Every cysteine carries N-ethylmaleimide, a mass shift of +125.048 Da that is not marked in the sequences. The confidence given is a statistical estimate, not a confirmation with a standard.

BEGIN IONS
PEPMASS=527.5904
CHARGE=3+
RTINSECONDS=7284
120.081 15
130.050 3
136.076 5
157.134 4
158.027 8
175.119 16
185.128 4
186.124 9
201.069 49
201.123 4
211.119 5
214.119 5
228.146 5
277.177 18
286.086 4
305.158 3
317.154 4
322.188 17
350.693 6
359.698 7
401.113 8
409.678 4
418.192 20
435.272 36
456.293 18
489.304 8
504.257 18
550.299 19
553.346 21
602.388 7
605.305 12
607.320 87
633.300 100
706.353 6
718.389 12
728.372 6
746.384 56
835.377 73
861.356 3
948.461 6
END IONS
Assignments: 120.081: imm(F); 175.119: y(1)+; 211.119: b(2)-NH3+; 228.146: b(2)+; 286.086: CG internal; 305.158: y(2)-NH3+; 317.154: b(5)++; 322.188: y(2)+; 401.113: CGD internal; 409.678: y(6)-NH3++; 418.192: y(6)++; 435.272: y(3)+; 504.257: b(4)+; 550.299: y(4)+; 605.305: a(5)+; 607.320: y(5)+; 633.300: b(5)+; 718.389: a(6)+; 728.372: b(6)-H2O+; 746.384: b(6)+; 835.377: y(6)+; 948.461: y(7)+
Proposed sequence: ARFEELCGDLFR (confident)
Chemical formula: C70H105N19O21S
Calculated monoisotopic mass: 1579.7453 Da
Precursor mass error: +2.6 ppm
Intensity explained: 74%
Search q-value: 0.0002
Taxon: Drosophila melanogaster
Order not shown by the fragments: A1-R2, F3-E4

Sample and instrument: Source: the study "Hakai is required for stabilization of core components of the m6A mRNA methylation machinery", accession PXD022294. Taxon: Drosophila melanogaster. S2R+ cells depleted by dsRNA over 6 days, MG132 for 6 h before RIPA lysis; SILAC heavy/light lysates mixed 1:1, in-gel trypsin digestion, C18 StageTips; LC-MS/MS on Q Exactive Plus, MaxQuant quantification. Enzyme used for proteolysis: trypsin. Peptides were fragmented with HCD and the spectra were recorded on Q Exactive Plus.